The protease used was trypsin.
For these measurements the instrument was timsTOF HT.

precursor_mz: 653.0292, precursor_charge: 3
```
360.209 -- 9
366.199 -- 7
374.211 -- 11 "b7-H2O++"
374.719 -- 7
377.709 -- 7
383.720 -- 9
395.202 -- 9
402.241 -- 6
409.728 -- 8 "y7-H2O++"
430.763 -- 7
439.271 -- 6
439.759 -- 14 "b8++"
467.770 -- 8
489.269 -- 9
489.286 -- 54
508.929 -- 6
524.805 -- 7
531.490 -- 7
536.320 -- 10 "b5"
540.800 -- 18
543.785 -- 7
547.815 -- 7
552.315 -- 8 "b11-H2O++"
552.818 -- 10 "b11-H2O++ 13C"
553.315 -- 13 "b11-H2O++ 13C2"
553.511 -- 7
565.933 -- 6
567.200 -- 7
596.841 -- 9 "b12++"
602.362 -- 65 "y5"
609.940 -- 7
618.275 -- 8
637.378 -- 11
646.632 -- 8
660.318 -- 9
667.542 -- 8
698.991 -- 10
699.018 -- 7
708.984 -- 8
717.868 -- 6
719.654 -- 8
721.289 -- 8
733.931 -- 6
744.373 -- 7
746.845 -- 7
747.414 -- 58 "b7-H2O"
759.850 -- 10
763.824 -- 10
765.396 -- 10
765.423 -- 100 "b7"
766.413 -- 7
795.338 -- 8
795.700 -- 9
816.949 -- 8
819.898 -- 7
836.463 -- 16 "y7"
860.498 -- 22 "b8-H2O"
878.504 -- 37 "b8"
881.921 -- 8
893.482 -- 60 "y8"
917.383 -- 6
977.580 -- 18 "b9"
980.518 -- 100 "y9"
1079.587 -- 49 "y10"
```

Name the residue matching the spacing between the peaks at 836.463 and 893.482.
A gap of 57.019 fits glycine (G), residue mass 57.021.

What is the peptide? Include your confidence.
  IAHTIQTIVSGAYLSNLR | 99%

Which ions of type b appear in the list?
b5, b7, b8, b9 and b12.

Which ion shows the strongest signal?
The signal at m/z 765.423 corresponds to b7, namely the first 7 residues (IAHTIQT), charge 1+.

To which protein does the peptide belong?
Gfo/Idh/MocA family oxidoreductase (NEF87_003807, A0ABY6HVH4), residues 369 to 386.

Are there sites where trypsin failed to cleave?
No, none.